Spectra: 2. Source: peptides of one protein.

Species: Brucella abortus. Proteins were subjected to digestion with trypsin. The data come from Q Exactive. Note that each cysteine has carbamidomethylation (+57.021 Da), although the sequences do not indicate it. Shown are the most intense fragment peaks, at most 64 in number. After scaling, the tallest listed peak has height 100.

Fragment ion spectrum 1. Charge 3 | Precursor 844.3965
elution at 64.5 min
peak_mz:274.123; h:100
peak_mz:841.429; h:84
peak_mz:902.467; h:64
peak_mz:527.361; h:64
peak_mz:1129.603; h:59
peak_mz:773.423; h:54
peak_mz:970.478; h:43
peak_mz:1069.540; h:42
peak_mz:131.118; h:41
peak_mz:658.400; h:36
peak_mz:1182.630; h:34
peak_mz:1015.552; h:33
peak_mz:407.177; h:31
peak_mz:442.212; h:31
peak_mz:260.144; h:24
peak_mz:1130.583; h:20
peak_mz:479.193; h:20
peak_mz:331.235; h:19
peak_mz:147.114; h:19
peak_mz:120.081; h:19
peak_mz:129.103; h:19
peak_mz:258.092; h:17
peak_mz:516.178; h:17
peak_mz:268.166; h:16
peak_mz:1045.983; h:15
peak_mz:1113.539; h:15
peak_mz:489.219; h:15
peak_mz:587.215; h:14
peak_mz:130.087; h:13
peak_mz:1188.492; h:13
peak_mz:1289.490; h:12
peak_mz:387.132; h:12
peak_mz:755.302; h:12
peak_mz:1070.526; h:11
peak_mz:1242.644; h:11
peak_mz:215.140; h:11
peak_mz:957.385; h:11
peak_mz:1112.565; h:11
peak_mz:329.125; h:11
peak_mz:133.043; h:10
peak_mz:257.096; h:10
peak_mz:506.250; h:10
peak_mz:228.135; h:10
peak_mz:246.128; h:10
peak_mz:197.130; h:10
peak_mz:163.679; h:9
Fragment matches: 147.114 (y1) | 331.235 (y3) | 527.361 (y5) | 658.400 (y6) | 773.423 (y7) | 902.467 (y8) | 1015.552 (y9) | 1129.603 (y10) | 274.123 (b2) | 442.212 (b4) | 957.385 (b8) | 1289.490 (b11) | 129.103 (y1-18) | 130.087 (y1-17) | 1112.565 (y10-17) | 246.128 (a2) | 197.130 (internal PV) | 215.140 (internal TL) | 228.135 (internal LN) | 258.092 (internal CP) | 268.166 (internal PVA) | 387.132 (internal PCE) | 516.178 (internal PCEE) | 587.215 (internal PCEEA) | 133.043 (imm. C(cam))
Best candidate: ICPAPCEEACTLNLEDMPVAIK
Posterior probability: 99%
Competing matches: -

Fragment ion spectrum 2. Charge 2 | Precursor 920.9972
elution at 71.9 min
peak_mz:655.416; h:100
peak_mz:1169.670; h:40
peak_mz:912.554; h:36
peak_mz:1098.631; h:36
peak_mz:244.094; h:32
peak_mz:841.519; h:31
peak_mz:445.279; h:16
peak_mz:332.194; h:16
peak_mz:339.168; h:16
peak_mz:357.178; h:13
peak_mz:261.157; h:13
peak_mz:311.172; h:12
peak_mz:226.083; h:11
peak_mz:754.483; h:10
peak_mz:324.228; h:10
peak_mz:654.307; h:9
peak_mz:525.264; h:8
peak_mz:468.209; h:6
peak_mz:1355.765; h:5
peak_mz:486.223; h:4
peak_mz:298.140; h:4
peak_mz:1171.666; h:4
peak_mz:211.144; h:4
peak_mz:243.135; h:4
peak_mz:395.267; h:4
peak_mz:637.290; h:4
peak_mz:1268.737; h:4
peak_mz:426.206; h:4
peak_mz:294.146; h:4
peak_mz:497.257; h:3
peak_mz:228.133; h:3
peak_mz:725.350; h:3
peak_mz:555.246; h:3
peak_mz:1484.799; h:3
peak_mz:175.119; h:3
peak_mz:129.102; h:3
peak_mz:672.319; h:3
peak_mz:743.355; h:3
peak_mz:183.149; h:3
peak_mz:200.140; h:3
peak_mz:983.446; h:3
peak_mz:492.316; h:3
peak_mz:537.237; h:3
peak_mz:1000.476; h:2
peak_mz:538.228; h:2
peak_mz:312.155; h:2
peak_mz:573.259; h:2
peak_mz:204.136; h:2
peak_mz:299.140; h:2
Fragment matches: 204.136 (y2) | 261.157 (y3) | 332.194 (y4) | 445.279 (y5) | 655.416 (y7) | 754.483 (y8) | 841.519 (y9) | 912.554 (y10) | 1098.631 (y11) | 1169.670 (y12) | 1268.737 (y13) | 1355.765 (y14) | 1484.799 (y15) | 244.094 (b2) | 357.178 (b3) | 486.223 (b4) | 573.259 (b5) | 672.319 (b6) | 743.355 (b7) | 1000.476 (b9) | 129.102 (y1-18) | 226.083 (b2-18) | 339.168 (b3-18) | 468.209 (b4-18) | 555.246 (b5-18) | 654.307 (b6-18) | 725.350 (b7-18) | 983.446 (b9-17) | 183.149 (internal PI-28) | 200.140 (internal NI-28) | 211.144 (internal PI) | 228.133 (internal NI) | 243.135 (internal IE) | 324.228 (internal PIL) | 395.267 (internal PILA)
Best candidate: ENIESVAWASVPILAGGK
Posterior probability: 99%
Competing matches: -

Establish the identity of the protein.
GltD, glutamate synthase, small subunit (gltD, Q57A28).

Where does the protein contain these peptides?
ICPAPCEEACTLNLEDMPVAIK (98-119), ENIESVAWASVPILAGGK (273-290).

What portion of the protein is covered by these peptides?
8%, that is 40 of 484 residues.